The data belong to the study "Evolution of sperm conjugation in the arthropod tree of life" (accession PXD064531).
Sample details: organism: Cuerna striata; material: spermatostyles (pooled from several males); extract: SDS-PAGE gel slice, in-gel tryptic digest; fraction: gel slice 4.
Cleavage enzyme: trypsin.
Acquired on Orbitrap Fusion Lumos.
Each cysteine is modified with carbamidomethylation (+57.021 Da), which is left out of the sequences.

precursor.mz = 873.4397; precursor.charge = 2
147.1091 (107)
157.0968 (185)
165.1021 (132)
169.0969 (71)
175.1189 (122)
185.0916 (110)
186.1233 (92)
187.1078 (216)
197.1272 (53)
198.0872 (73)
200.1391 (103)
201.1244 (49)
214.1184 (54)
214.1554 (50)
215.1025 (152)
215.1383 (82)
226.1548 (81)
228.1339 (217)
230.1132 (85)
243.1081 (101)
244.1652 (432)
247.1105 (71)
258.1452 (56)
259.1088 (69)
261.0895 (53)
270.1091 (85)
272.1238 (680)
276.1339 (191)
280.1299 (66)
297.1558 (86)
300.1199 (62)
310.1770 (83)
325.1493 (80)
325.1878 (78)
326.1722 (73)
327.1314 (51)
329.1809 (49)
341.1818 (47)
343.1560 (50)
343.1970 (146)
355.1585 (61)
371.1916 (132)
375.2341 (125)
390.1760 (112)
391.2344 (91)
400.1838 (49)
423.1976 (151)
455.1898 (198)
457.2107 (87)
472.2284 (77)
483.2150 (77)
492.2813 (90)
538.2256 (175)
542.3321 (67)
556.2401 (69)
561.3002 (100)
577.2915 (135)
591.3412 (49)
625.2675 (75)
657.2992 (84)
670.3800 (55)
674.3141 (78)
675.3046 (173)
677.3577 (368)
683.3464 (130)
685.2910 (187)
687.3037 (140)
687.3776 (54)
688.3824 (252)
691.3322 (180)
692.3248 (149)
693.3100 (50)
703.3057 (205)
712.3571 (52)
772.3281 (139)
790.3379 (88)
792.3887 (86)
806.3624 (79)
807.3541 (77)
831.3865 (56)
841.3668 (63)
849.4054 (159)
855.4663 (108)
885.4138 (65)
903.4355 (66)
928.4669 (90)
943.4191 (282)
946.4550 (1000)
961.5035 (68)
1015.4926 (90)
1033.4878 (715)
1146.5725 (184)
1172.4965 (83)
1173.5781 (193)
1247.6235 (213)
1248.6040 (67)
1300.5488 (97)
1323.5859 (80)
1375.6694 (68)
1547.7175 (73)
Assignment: GVDVQTLSPGDGQTFPK (99%)
PTMs: none; Formula: C76H120N20O27; Precursor mass error: +1.0 ppm; Matched intensity: 40%; Bond coverage: 13 of 16; Protein: peptidylprolyl isomerase (g.10942, A0A1B6EXS1); Location: 2-18; Measured neutral mass: 1744.865 Da; Stretches of unproven order: G1-V2, G12-Q13, P16-K17
Annotation: b2 at 157.0968, y2-H2O at 226.1548, y2 at 244.1652, int PGD at 270.1091, b3 at 272.1238, int PGDG at 327.1314, int VQT at 329.1809, a4 at 343.1970, b4 at 371.1916, y3 at 391.2344, int PGDGQ at 455.1898, y4 at 492.2813, y6 at 677.3577, y7 at 792.3887, y8-H2O at 831.3865, y8 at 849.4054, y9-H2O at 928.4669, y9 at 946.4550, y10-H2O at 1015.4926, y10 at 1033.4878, y11 at 1146.5725, y12 at 1247.6235, y13 at 1375.6694